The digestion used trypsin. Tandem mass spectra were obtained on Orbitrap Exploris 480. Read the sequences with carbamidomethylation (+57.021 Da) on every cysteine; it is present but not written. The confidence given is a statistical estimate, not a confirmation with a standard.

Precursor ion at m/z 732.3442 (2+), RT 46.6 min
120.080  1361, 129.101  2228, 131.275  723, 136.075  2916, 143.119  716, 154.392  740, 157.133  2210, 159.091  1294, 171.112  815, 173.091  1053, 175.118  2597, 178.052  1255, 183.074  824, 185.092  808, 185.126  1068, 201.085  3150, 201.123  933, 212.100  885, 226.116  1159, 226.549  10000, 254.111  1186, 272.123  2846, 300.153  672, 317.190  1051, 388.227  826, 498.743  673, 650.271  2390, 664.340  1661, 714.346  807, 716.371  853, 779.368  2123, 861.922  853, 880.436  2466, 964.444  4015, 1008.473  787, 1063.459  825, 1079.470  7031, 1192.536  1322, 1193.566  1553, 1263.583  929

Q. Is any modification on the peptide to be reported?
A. None to report.

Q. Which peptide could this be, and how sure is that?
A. EAAIDGQDFEAAAR (99%)

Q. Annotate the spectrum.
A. {"120.08": "imm(F)", "157.13": "internal-AI-CO", "173.09": "a2", "175.12": "y1", "183.07": "b2-H2O", "185.13": "internal-AI", "201.09": "b2", "254.11": "b3-H2O", "272.12": "b3", "300.15": "internal-AID", "317.19": "y3", "388.23": "y4", "664.34": "y6", "779.37": "y7", "964.44": "y9", "1079.47": "y10", "1192.54": "y11", "1263.58": "y12"}

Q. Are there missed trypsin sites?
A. No site was missed.

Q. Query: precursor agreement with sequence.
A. The m/z calculates to 732.3417, so the error is +3.4 ppm.

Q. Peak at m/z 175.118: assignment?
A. Ion y1 is the peak at m/z 175.118: the last residue (R), charge 1+.

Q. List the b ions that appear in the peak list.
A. b2 and b3.